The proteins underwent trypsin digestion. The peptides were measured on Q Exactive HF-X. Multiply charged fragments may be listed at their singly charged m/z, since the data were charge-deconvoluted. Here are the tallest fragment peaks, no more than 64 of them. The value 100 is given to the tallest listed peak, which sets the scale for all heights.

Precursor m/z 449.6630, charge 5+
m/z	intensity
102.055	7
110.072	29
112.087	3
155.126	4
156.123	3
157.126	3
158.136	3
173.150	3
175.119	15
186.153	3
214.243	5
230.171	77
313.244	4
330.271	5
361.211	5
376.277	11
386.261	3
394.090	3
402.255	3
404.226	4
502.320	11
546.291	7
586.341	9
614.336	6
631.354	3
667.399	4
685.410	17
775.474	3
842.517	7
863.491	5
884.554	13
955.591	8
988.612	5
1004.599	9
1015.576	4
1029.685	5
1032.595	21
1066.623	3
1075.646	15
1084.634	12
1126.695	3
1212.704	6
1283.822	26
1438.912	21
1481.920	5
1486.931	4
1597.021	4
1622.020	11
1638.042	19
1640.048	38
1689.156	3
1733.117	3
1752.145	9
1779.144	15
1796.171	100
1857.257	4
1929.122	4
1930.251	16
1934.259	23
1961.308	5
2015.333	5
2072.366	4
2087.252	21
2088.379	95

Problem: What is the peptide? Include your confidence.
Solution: (tmt)-MANEK(tmt)HSK(tmt)NITQR [very high]

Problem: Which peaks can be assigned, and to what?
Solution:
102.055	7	Imm-E
110.072	29	Imm-H
112.087	3	Imm-R-NH3
155.126	4	unassigned
156.123	3	unassigned
157.126	3	unassigned
158.136	3	unassigned
173.150	3	unassigned
175.119	15	y1
186.153	3	unassigned
214.243	5	unassigned
230.171	77	whole tag
313.244	4	unassigned
330.271	5	unassigned
361.211	5	b1
376.277	11	unassigned
386.261	3	unassigned
394.090	3	unassigned
402.255	3	unassigned
404.226	4	y3
502.320	11	unassigned
546.291	7	b3
586.341	9	unassigned
614.336	6	unassigned
631.354	3	y5
667.399	4	unassigned
685.410	17	unassigned
775.474	3	unassigned
842.517	7	unassigned
863.491	5	unassigned
884.554	13	unassigned
955.591	8	unassigned
988.612	5	y6
1004.599	9	a5
1015.576	4	b5-NH3
1029.685	5	unassigned
1032.595	21	b5
1066.623	3	unassigned
1075.646	15	y7
1084.634	12	unassigned
1126.695	3	unassigned
1212.704	6	y8
1283.822	26	unassigned
1438.912	21	unassigned
1481.920	5	unassigned
1486.931	4	unassigned
1597.021	4	unassigned
1622.020	11	unassigned
1638.042	19	unassigned
1640.048	38	unassigned
1689.156	3	unassigned
1733.117	3	unassigned
1752.145	9	unassigned
1779.144	15	unassigned
1796.171	100	unassigned
1857.257	4	unassigned
1929.122	4	unassigned
1930.251	16	unassigned
1934.259	23	unassigned
1961.308	5	unassigned
2015.333	5	unassigned
2072.366	4	unassigned
2087.252	21	unassigned
2088.379	95	unassigned